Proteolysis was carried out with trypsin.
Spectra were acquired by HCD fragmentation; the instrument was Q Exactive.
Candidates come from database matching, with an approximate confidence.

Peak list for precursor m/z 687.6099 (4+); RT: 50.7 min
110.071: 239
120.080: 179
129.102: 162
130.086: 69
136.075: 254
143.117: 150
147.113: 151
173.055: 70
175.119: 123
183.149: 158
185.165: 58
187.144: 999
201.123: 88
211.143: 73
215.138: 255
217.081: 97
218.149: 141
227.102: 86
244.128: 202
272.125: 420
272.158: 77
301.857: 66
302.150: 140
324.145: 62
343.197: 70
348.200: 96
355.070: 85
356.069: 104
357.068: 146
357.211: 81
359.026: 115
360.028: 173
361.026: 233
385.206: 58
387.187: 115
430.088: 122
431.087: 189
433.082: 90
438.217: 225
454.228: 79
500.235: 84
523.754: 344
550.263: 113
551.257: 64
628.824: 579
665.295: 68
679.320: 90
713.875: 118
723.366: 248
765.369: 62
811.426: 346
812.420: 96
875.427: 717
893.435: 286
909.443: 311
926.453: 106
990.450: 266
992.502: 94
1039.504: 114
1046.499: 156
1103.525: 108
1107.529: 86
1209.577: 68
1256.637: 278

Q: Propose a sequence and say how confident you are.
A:
* TLQVHGQEVDTIGIPIHWGYEGVAK (prob. 99%)

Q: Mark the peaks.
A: imm H 110.071; y1-H2O 129.102; y1-NH3 130.086; imm Y 136.075; y1 147.113; int. IP-CO 183.149; a2 187.144; y2-NH3 201.123; int. IP 211.143; b2 215.138; int. DT 217.081; y2 218.149; int. TIG 272.158; int. HW 324.145; b3 343.197; int. PIH 348.200; y4-NH3 357.211; int. DTIG 387.187; b8-H2O++ 438.217; y9++ 523.754; y11++ 628.824; y13++ 713.875; y7 723.366; y15-NH3++ 812.420; b8-H2O 875.427; b8 893.435; y8 909.443; b9 992.502; y9 1046.499; b10 1107.529; y11 1256.637

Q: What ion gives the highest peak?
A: The peak at m/z 187.144 is a2: the first 2 residues (TL), charge 1+, minus CO.

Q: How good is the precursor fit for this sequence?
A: The computed m/z is 687.6092; the error is therefore +1.0 ppm.

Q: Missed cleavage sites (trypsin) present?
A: None were missed.